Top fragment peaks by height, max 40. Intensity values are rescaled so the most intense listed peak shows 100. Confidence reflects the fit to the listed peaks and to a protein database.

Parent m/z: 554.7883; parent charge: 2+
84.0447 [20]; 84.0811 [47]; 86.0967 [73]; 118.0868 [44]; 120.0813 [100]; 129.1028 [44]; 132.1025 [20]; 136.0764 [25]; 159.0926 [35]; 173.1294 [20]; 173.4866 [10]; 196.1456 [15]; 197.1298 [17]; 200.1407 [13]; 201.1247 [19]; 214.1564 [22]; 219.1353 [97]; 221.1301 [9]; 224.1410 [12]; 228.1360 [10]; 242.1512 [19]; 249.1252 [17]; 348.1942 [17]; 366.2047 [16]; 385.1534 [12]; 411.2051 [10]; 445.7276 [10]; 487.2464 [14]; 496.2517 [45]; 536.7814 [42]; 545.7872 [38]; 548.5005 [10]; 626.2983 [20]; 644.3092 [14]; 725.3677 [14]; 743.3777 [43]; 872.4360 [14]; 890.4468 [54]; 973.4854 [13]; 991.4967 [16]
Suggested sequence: QIWSEVFTV
Confidence: almost certain
Close rivals: -
PTMs: none | Chemical formula: C53H77N11O15 | Theoretical neutral mass: 1107.5601 Da | Error: +1.8 ppm | Explained intensity: 68% | Backbone bonds with an ion: 5 of 8 | From protein: Atlastin-3 (ATL3, Q6DD88) | Position in protein: 120-128 | Taxon: Homo sapiens | Order taken from the database: Q1-I2, W3-E5
Peak identities:
y1 118.0868
y2 219.1353
y3 366.2047
b2 242.1512
b5 644.3092
b6 743.3777
b7 890.4468
b8 991.4967
y2-H2O 201.1247
y3-H2O 348.1942
b2-H2O 224.1410
b3-NH3 411.2051
b5-H2O 626.2983
b6-H2O 725.3677
b7-H2O 872.4360
b8-H2O 973.4854
a2 214.1564
p-H2O++ 545.7872
internal FT-CO 221.1301
internal FT 249.1252
imm(E-H2O) 84.0447
imm(L/I) 86.0967
imm(F) 120.0813
imm(W) 159.0926

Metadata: Sample species: Homo sapiens. Conditions of this sample: run type: fraction series; strain: SK-N-MC expressing HLA-A*02:01; material: cells; health: Ewing sarcoma; treatment: interferon gamma; dose: 100 IU/mL; time: 24 h; extract: HLA class I peptides (bb7.2 immunoprecipitation); fraction: 6. No protease was added before measurement. Tandem mass spectra were obtained on Orbitrap Fusion by means of HCD fragmentation.